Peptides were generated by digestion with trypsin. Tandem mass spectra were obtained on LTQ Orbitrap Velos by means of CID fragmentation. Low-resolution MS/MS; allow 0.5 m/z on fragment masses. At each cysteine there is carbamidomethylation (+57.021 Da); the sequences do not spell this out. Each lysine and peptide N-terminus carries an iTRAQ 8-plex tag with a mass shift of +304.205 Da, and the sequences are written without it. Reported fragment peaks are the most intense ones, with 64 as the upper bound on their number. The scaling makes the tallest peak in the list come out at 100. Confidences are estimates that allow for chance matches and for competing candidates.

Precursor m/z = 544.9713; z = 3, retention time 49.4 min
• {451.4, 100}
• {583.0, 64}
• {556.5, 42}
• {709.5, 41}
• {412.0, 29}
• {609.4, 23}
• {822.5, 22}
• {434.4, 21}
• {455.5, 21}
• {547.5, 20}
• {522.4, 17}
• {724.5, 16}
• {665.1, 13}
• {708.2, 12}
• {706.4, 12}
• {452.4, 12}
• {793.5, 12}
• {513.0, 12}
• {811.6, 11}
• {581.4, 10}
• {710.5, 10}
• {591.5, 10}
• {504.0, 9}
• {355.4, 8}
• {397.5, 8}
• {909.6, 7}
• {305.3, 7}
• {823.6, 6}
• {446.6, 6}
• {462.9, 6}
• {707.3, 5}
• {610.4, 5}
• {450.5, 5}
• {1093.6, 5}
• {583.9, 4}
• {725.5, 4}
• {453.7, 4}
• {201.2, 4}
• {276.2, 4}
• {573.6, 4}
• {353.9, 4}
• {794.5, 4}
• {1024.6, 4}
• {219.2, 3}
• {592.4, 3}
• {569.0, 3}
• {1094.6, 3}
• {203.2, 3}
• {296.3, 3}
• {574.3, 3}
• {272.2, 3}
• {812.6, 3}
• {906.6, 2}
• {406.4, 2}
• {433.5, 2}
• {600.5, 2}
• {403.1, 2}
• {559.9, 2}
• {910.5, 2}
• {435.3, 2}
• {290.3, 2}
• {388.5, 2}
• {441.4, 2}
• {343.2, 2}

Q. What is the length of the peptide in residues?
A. Peptide length = 9 residues.

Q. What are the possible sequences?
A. EFQLSDSAK
Probability: 0.99
Next best: none in contention

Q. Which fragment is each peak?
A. 305.3 (y3 2+), 355.4 (b3 2+), 397.5 (y5-H2O 2+), 412.0 (b4 2+), 434.4 (b1 or y1-NH3), 451.4 (y1), 452.4 (y1 M+1), 455.5 (b5 2+), 462.9 (y6 2+), 504.0 (b6-H2O 2+), 513.0 (b6 2+), 522.4 (y2), 547.5 (b7-H2O 2+), 556.5 (b7 2+), 581.4 (b2), 583.0 (b8-H2O 2+), 591.5 (y8-H2O 2+ or y3-H2O), 600.5 (y8 2+), 609.4 (y3), 610.4 (y3 M+1), 709.5 (b3), 710.5 (b3 M+1), 724.5 (y4), 725.5 (y4 M+1), 793.5 (y5-H2O), 811.6 (y5), 812.6 (y5 M+1), 822.5 (b4), 823.6 (b4 M+1), 906.6 (y6-H2O), 909.6 (b5), 910.5 (b5 M+1), 1024.6 (b6), 1093.6 (b7-H2O)

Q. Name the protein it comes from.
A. Guanine nucleotide-binding protein subunit alpha-11 (Gna11, Q9JID2, Rattus norvegicus), residues 150 to 158.